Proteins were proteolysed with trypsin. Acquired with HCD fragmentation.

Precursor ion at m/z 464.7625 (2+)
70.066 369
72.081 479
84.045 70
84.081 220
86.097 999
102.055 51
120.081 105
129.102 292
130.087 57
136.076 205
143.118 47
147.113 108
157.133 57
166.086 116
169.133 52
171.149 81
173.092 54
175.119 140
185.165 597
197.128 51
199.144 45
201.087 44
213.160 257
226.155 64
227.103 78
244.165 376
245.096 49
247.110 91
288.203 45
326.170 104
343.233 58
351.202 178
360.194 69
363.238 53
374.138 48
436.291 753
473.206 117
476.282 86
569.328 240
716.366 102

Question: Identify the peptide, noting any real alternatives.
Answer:
* LVM[+15.9949]PEVPK (very strong, 99%)

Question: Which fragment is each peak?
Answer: imm. L/I at 86.097, a2 at 185.165, imm. V at 72.081, y2 at 244.165, imm. P at 70.066, y1-H2O at 129.102, b2 at 213.160, y5 at 569.328, imm. K-NH3 at 84.081, internal VM[+15.9949]PE at 473.206, y1 at 147.113, internal PEV at 326.170, y6 at 716.366, internal VM[+15.9949] at 247.110, internal PE at 227.103, imm. E-H2O at 84.045, b3 at 360.194, y2-H2O at 226.155, y3 at 343.233, y1-NH3 at 130.087, internal VP-CO at 169.133, internal VP at 197.128, imm. E at 102.055, internal M[+15.9949]P at 245.096, internal M[+15.9949]PE at 374.138

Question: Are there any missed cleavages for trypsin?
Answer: None.

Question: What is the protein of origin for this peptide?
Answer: Uncharacterized protein (PANT1444_LOCUS1618, A0A7S0HCQ7, Phaeocystis antarctica), residues 173 to 180.

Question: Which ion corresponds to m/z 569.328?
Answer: m/z: 569.328 | Ion: y5 | Description: the last 5 residues (PEVPK), charge 1+